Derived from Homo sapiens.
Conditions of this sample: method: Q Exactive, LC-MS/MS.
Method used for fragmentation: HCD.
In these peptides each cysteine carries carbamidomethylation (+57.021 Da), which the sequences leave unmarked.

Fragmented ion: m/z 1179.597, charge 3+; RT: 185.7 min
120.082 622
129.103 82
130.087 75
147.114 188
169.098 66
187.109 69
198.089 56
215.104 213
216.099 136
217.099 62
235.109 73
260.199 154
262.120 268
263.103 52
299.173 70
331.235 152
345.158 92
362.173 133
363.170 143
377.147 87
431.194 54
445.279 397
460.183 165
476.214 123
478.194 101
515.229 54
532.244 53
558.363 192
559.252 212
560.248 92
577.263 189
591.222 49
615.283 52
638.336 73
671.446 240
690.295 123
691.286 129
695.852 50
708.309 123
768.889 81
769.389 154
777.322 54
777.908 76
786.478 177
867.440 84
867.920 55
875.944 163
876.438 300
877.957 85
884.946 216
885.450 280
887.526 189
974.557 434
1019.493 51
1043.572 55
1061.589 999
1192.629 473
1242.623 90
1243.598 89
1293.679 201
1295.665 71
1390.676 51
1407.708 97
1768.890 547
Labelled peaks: 147.114 y1, 260.199 y2, 331.235 y3, 445.279 y4, 558.363 y5, 671.446 y6, 786.478 y7, 887.526 y8, 974.557 y9, 1061.589 y10, 1192.629 y11, 1293.679 y12, 129.103 y1-H2O, 130.087 y1-NH3, 1043.572 y10-H2O, 638.336 y12-H2O^2, 235.109 int(DF-CO), 263.103 int(DF), 299.173 int(NIA), 120.082 imm. F
Best hit: [Carbamyl]-QPDNIAHMKAKGAAVRLDFHTMSSTDLLNALK
P(correct): 0.90
Modifications: carbamylation on the N-terminus
Molecular formula: C152H250N46O47S2
Explained intensity: 47%
Bond coverage: 12 of 31